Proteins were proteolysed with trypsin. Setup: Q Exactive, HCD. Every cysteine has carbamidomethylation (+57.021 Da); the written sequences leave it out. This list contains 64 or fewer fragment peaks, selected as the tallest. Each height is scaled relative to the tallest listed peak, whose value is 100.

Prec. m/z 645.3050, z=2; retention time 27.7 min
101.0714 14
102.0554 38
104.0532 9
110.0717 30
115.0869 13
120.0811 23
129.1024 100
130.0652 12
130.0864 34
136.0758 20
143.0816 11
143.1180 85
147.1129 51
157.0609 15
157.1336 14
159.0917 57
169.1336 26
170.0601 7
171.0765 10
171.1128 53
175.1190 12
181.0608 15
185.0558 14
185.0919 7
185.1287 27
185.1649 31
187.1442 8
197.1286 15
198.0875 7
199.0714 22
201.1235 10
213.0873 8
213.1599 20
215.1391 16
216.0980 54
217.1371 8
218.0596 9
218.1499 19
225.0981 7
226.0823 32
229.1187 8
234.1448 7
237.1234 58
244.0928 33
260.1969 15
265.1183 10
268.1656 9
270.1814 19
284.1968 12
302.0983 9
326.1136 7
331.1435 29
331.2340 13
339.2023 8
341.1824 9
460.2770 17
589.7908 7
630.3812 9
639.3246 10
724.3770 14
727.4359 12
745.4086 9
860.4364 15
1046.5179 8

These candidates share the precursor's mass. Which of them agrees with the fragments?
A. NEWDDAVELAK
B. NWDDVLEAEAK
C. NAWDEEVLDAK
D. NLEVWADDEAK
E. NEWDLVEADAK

The peptide is NEWDDAVELAK (A). The b and y ion matches total 9 for A, 2 for B, 2 for C, 2 for D and 6 for E.

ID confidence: confident, 99%
Fragment annotation:
102.0554 → E immonium
129.1024 → y1-H2O+
130.0864 → y1-NH3+
147.1129 → y1+
159.0917 → W immonium
201.1235 → y2-NH3+
216.0980 → a2+
218.1499 → y2+
226.0823 → b2-H2O+
244.0928 → b2+
302.0983 → internal DDA
331.2340 → y3+
460.2770 → y4+
630.3812 → y6+
745.4086 → y7+
860.4364 → y8+
1046.5179 → y9+